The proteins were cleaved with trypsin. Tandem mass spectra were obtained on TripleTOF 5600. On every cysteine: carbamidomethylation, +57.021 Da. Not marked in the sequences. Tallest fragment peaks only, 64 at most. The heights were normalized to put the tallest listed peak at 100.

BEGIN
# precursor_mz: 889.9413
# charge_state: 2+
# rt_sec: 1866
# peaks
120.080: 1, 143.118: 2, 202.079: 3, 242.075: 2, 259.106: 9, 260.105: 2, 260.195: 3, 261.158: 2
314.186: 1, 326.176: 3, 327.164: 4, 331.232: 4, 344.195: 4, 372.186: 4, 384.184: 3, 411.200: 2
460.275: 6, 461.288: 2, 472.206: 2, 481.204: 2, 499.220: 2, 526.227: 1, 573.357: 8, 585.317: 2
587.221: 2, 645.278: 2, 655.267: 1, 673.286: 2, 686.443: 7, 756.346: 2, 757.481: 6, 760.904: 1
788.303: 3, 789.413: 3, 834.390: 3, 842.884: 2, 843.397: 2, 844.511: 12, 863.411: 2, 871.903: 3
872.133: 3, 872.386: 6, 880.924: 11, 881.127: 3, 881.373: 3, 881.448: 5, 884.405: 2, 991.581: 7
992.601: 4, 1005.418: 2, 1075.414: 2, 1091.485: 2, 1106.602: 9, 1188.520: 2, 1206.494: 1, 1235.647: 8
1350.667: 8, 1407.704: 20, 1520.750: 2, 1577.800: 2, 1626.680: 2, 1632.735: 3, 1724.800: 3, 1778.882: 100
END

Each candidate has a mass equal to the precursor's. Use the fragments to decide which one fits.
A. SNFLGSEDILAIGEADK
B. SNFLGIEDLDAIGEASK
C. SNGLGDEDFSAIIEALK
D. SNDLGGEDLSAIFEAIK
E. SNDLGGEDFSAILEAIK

Option: C; peptide: SNGLGDEDFSAIIEALK. A count of matched b and y ions gives 3 for A, 3 for B, 20 for C, 11 for D and 15 for E.

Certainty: confident
Fragment matches: 260.195 = y2+, 331.232 = y3+, 460.275 = y4+, 573.357 = y5+, 686.443 = y6+, 757.481 = y7+, 844.511 = y8+, 991.581 = y9+, 1106.602 = y10+, 1235.647 = y11+, 1350.667 = y12+, 1407.704 = y13+, 760.904 = y14++, 1577.800 = y15+, 789.413 = y15++, 202.079 = b2+, 259.106 = b3+, 372.186 = b4+, 673.286 = b7+, 788.303 = b8+, 242.075 = b3-NH3+, 411.200 = b5-H2O+, 526.227 = b6-H2O+, 655.267 = b7-H2O+, 1075.414 = b11-H2O+, 1188.520 = b12-H2O+, 645.278 = a7+, 880.924 = precursor-H2O++, 1778.882 = precursor+, 120.080 = imm. F